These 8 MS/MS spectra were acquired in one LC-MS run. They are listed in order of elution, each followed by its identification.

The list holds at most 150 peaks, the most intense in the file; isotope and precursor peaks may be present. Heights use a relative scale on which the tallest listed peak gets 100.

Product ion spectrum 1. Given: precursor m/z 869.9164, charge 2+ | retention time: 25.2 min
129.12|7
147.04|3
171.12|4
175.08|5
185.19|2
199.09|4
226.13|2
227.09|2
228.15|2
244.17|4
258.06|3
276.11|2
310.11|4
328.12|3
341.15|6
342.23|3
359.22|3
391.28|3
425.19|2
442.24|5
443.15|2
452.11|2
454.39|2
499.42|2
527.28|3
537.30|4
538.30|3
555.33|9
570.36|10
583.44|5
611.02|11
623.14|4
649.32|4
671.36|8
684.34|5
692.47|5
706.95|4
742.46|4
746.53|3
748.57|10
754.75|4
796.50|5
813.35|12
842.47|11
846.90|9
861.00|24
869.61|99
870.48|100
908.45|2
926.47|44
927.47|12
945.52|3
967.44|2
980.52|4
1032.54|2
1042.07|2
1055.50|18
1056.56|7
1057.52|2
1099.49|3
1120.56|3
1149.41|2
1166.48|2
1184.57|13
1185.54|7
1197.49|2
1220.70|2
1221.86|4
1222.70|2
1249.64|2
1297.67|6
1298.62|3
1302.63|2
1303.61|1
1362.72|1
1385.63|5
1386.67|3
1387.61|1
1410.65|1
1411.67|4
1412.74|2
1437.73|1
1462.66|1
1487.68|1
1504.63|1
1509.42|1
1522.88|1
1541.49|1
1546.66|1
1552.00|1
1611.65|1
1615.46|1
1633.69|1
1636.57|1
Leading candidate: TPENLEEPSATPNPSR
Confidence: 99%
Mass error: +0.7 ppm; Share of listed intensity explained: 42%; Precursor neutral mass: 1737.818 Da
Fragment annotation: 175.08 [y(1)], 359.22 [y(3)], 570.36 [y(5)], 671.36 [y(6)], 742.46 [y(7)], 926.47 [y(9)], 1055.50 [y(10)], 1184.57 [y(11)], 1297.67 [y(12)], 649.32 [y(12)^2], 1411.67 [y(13)], 199.09 [b(2)], 328.12 [b(3)], 442.24 [b(4)], 555.33 [b(5)], 684.34 [b(6)], 813.35 [b(7)], 244.17 [y(2)-H2O], 341.15 [y(3)-H2O], 908.45 [y(9)-H2O], 1166.48 [y(11)-H2O], 310.11 [b(3)-H2O], 425.19 [b(4)-NH3], 537.30 [b(5)-H2O], 796.50 [b(7)-NH3], 980.52 [b(9)-NH3], 1249.64 [b(12)-NH3], 1362.72 [b(13)-H2O], 1546.66 [b(15)-H2O], 171.12 [a(2)], 527.28 [a(5)], 861.00 [prec-H2O^2], 927.47 [y(9) isotope], 1056.56 [y(10) isotope], 1185.54 [y(11) isotope], 1298.62 [y(12) isotope], 1412.74 [y(13) isotope]

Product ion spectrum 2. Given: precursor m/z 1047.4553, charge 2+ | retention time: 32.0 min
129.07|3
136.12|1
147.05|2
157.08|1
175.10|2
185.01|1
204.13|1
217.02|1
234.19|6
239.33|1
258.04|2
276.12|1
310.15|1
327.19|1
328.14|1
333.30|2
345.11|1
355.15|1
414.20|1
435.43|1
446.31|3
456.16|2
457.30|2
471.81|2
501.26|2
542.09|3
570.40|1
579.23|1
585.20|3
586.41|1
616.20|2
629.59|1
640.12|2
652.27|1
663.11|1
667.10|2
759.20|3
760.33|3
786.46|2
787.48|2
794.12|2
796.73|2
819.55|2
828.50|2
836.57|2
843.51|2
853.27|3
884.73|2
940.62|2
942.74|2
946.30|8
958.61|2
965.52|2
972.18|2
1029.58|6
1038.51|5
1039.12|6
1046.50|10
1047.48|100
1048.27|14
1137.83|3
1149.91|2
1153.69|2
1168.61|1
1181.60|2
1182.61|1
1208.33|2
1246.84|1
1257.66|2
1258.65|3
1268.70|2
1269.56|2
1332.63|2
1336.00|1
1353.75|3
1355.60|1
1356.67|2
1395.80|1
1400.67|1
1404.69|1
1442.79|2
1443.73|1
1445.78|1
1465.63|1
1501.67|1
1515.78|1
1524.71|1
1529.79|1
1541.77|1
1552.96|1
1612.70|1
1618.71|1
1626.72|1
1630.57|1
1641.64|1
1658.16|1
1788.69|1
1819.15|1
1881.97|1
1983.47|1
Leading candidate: TSSSSSDSSSESEDQFLVSK
Confidence: 99%
Mass error: +1.9 ppm; Share of listed intensity explained: 15%; Precursor neutral mass: 2092.896 Da
Fragment annotation: 147.05 [y(1)], 234.19 [y(2)], 333.30 [y(3)], 446.31 [y(4)], 836.57 [y(7)], 965.52 [y(8)], 1181.60 [y(10)], 1268.70 [y(11)], 1442.79 [y(13)], 276.12 [b(3)], 652.27 [b(7)], 1258.65 [b(13)], 1501.67 [b(15)], 129.07 [y(1)-H2O], 819.55 [y(7)-NH3], 1626.72 [y(15)-H2O], 345.11 [b(4)-H2O], 1630.57 [b(16)-H2O], 1038.51 [prec-H2O^2], 1182.61 [y(10) isotope], 1269.56 [y(11) isotope], 1443.73 [y(13) isotope]

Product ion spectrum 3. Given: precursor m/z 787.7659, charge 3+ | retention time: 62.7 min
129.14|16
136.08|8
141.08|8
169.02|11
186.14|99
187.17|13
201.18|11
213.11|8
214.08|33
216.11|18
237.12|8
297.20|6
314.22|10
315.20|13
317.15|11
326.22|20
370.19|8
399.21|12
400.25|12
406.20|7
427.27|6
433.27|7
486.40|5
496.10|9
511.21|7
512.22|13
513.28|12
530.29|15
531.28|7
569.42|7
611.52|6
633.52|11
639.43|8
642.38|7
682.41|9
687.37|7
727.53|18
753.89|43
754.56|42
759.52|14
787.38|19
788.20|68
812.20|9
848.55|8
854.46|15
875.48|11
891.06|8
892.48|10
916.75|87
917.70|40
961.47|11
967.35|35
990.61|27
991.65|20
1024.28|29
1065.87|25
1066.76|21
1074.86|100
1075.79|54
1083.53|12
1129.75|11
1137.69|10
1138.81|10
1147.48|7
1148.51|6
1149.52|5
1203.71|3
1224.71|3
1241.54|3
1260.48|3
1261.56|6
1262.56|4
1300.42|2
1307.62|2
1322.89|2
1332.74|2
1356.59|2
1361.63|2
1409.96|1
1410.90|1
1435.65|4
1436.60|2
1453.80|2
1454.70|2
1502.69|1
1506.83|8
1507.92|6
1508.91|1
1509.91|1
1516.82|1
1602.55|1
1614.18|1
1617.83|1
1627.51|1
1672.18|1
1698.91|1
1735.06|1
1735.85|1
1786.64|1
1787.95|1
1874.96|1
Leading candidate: NVTNTPIDPSGKFPFISLASKK
Confidence: 99%
Mass error: +0.8 ppm; Share of listed intensity explained: 50%; Precursor neutral mass: 2360.276 Da
Fragment annotation: 433.27 [y(4)], 317.15 [y(6)^2], 990.61 [y(9)], 496.10 [y(9)^2], 1137.69 [y(10)], 569.42 [y(10)^2], 1322.89 [y(12)], 1506.83 [y(14)], 753.89 [y(14)^2], 1735.06 [y(16)], 916.75 [y(17)^2], 611.52 [y(17)^3], 967.35 [y(18)^2], 1024.28 [y(19)^2], 1074.86 [y(20)^2], 214.08 [b(2)], 315.20 [b(3)], 530.29 [b(5)], 314.22 [b(6)^2], 1224.71 [b(12)], 129.14 [y(1)-H2O], 875.48 [y(8)-H2O], 1065.87 [y(20)-H2O^2], 297.20 [b(3)-H2O], 512.22 [b(5)-H2O], 186.14 [a(2)], 633.52 [y(6) or y(11)^2], 991.65 [y(9) isotope], 1507.92 [y(14) isotope]

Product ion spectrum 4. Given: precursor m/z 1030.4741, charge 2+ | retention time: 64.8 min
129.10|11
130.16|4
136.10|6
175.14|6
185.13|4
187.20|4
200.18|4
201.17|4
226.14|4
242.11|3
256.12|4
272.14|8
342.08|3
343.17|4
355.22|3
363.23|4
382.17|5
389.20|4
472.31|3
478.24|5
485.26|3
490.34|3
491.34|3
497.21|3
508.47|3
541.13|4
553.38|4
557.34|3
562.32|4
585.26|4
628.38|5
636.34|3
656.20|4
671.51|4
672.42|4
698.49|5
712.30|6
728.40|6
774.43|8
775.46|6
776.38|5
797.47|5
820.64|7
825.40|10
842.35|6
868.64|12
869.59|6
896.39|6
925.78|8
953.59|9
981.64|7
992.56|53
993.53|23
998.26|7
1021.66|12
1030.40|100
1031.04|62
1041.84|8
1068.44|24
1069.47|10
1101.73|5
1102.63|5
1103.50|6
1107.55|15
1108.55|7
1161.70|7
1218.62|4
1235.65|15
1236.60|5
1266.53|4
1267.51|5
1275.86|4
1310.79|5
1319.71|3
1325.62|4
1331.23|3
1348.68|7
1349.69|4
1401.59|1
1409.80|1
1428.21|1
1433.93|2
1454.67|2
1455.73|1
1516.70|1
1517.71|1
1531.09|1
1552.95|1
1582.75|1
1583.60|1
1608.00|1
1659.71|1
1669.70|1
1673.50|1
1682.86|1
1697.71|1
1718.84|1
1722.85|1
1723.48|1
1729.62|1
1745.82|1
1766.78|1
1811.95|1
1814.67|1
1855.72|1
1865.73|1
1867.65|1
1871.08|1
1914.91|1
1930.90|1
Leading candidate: KAYDCMLQDPGSFNFAPR
Confidence: 99%
Mass error: +2.2 ppm; Share of listed intensity explained: 37%; Precursor neutral mass: 2058.934 Da
Fragment annotation: 175.14 [y(1)], 272.14 [y(2)], 343.17 [y(3)], 490.34 [y(4)], 992.56 [y(9)], 1107.55 [y(10)], 1235.65 [y(11)], 1348.68 [y(12)], 200.18 [b(2)], 363.23 [b(3)], 478.24 [b(4)], 712.30 [b(6)], 825.40 [b(7)], 953.59 [b(8)], 1068.44 [b(9)], 472.31 [y(4)-H2O], 1218.62 [y(11)-NH3], 553.38 [a(5)], 797.47 [a(7)], 1021.66 [prec-H2O^2], 136.10 [imm(Y)], 993.53 [y(9) isotope], 1069.47 [b(9) isotope], 1108.55 [y(10) isotope], 1236.60 [y(11) isotope], 1349.69 [y(12) isotope]

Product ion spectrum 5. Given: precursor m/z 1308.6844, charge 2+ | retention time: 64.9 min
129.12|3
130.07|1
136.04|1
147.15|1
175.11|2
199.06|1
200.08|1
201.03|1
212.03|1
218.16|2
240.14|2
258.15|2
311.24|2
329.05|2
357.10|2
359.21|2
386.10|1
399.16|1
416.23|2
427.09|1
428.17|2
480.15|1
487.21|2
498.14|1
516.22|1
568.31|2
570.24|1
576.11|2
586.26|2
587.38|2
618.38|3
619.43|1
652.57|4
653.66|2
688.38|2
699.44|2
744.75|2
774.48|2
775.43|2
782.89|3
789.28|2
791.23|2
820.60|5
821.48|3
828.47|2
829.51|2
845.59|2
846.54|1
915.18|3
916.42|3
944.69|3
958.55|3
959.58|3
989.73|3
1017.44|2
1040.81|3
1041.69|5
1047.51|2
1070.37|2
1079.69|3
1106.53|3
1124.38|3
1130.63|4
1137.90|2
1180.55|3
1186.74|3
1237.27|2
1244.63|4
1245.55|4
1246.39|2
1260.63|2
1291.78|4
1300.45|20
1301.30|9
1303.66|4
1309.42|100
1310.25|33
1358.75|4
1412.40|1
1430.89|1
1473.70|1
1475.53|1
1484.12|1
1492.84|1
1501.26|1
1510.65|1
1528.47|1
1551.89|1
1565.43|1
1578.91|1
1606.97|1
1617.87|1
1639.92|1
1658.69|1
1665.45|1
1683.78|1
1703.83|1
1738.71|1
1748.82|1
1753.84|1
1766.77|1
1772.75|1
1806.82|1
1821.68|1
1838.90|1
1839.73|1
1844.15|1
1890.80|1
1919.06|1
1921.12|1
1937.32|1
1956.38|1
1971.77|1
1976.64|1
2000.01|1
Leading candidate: EKTKVIESTQDLGNDLAGVMALQR
Confidence: 98%
Mass error: -1.8 ppm; Share of listed intensity explained: 9%; Precursor neutral mass: 2615.354 Da
Fragment annotation: 175.11 [y(1)], 416.23 [y(3)], 618.38 [y(5)], 774.48 [y(7)], 845.59 [y(8)], 958.55 [y(9)], 1244.63 [y(12)], 258.15 [b(2)], 359.21 [b(3)], 586.26 [b(5)], 699.44 [b(6)], 399.16 [y(3)-NH3], 240.14 [b(2)-H2O], 568.31 [b(5)-H2O]

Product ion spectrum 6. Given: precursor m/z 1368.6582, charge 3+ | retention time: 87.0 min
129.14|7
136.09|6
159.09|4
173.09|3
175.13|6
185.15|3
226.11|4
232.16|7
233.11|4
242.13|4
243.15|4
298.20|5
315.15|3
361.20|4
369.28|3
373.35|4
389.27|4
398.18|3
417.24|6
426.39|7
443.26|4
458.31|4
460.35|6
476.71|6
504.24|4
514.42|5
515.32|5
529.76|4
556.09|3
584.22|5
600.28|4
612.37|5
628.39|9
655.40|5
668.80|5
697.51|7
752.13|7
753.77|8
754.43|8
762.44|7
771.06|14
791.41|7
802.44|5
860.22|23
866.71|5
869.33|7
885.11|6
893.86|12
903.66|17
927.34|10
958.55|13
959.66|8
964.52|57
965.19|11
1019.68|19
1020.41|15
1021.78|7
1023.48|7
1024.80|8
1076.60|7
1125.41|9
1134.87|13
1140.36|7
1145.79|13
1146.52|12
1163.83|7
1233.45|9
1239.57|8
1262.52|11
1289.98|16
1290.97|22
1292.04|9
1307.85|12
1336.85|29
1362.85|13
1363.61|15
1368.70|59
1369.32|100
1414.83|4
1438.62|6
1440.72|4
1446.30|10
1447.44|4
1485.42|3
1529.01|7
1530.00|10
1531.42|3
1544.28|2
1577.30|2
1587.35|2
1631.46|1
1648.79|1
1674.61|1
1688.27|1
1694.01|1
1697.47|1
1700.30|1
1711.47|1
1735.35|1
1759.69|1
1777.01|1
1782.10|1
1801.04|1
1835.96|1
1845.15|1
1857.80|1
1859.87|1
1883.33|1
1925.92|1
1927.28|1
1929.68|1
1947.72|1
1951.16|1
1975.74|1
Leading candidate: SSQNSLLSDGFGNGVAEDHNGVLSPDLGLGVDTLYDRER
Confidence: 99%
Mass error: +1.5 ppm; Share of listed intensity explained: 22%; Precursor neutral mass: 4102.953 Da
Fragment annotation: 460.35 [y(3)], 426.39 [y(6)^2], 476.71 [y(7)^2], 612.37 [y(10)^2], 1336.85 [y(11)], 668.80 [y(11)^2], 697.51 [y(12)^2], 860.22 [y(15)^2], 903.66 [y(16)^2], 1163.83 [y(21)^2], 417.24 [b(4)], 504.24 [b(5)], 958.55 [b(19)^2], 443.26 [y(3)-NH3], 600.28 [b(6)-NH3], 389.27 [a(4)], 1233.45 [b(25)-H2O^2 or b(25)-NH3^2], 1290.97 [b(26)-H2O^2 or b(26)-NH3^2], 1362.85 [prec-H2O^3], 136.09 [imm(Y)]

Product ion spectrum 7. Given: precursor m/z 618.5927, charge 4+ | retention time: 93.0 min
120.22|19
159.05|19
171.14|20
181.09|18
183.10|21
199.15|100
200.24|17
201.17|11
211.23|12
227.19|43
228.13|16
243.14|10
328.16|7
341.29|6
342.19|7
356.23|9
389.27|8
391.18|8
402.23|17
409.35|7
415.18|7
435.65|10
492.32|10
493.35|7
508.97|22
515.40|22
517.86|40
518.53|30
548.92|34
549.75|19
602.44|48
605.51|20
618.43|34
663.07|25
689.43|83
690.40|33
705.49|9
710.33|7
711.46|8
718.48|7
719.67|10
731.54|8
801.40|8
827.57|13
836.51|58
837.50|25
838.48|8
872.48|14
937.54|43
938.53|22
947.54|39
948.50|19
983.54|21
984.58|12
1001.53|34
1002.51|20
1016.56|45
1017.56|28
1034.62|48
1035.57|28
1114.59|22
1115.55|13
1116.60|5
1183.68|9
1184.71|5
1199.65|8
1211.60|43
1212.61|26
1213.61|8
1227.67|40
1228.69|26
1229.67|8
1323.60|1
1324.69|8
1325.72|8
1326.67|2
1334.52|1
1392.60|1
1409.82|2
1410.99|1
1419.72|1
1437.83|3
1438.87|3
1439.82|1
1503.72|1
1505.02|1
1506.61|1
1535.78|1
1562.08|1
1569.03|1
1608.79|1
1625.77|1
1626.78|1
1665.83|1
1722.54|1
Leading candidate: LLEGEESRISLPLPTFSSLNLR
Confidence: 98%
Mass error: -0.6 ppm; Share of listed intensity explained: 54%; Precursor neutral mass: 2470.342 Da
Fragment annotation: 402.23 [y(3)], 515.40 [y(4)], 602.44 [y(5)], 689.43 [y(6)], 836.51 [y(7)], 937.54 [y(8)], 1034.62 [y(9)], 517.86 [y(9)^2], 227.19 [b(2)], 356.23 [b(3)], 1114.59 [b(10)], 1227.67 [b(11)], 1324.69 [b(12)], 663.07 [b(12)^2], 1437.83 [b(13)], 719.67 [b(13)^2], 1016.56 [y(9)-H2O], 605.51 [b(11)-H2O^2], 710.33 [b(13)-H2O^2], 199.15 [a(2)], 328.16 [a(3)], 1199.65 [a(11)], 120.22 [imm(F)], 690.40 [y(6) isotope], 837.50 [y(7) isotope], 938.53 [y(8) isotope], 1115.55 [b(10) isotope], 1228.69 [b(11) isotope], 1325.72 [b(12) isotope], 1438.87 [b(13) isotope]

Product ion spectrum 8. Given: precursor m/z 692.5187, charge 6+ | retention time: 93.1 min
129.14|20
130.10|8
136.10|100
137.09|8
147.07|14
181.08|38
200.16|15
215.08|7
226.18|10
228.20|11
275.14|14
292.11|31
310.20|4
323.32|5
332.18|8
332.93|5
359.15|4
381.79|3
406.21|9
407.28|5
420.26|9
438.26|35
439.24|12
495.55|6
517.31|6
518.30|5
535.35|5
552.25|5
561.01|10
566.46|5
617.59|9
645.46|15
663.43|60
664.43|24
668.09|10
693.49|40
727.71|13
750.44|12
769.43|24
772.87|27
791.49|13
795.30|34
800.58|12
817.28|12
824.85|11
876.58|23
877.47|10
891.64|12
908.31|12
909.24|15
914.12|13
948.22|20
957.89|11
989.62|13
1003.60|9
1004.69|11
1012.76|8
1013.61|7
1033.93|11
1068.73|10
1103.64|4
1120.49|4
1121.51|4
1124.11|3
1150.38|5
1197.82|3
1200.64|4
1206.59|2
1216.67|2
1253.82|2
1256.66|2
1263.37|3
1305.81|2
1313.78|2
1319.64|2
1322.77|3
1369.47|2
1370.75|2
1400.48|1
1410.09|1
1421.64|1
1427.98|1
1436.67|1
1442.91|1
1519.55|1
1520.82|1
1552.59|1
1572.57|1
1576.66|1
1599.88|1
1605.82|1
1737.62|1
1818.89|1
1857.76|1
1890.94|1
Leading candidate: YQNLLNEFSRLEERYDDLKEEMTLMLNVPKPGHK
Confidence: 90%
Mass error: +0.5 ppm; Share of listed intensity explained: 46%; Precursor neutral mass: 4149.069 Da
Fragment annotation: 147.07 [y(1)], 438.26 [y(4)], 566.46 [y(5)], 663.43 [y(6)], 332.18 [y(6)^2], 381.79 [y(7)^2], 876.58 [y(8)], 989.62 [y(9)], 495.55 [y(9)^2], 561.01 [y(10)^2], 617.59 [y(11)^2], 668.09 [y(12)^2], 292.11 [b(2)], 406.21 [b(3)], 1150.38 [b(18)^2], 129.14 [y(1)-H2O], 420.26 [y(4)-H2O], 645.46 [y(6)-H2O], 1103.64 [y(10)-NH3], 1216.67 [y(11)-NH3], 275.14 [b(2)-NH3], 136.10 [imm(Y)], 439.24 [y(4) isotope], 664.43 [y(6) isotope], 877.47 [y(8) isotope]

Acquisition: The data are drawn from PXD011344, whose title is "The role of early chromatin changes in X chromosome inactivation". In terms of species, the sample is from Mus musculus. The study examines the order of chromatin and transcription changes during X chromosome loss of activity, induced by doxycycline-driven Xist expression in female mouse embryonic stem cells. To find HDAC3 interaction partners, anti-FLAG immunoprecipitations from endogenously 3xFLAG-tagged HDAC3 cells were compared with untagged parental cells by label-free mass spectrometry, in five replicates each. Protease: trypsin. Instrument used: Orbitrap Fusion. Fragmentation used: HCD. Fragment tolerance: 0.5 m/z.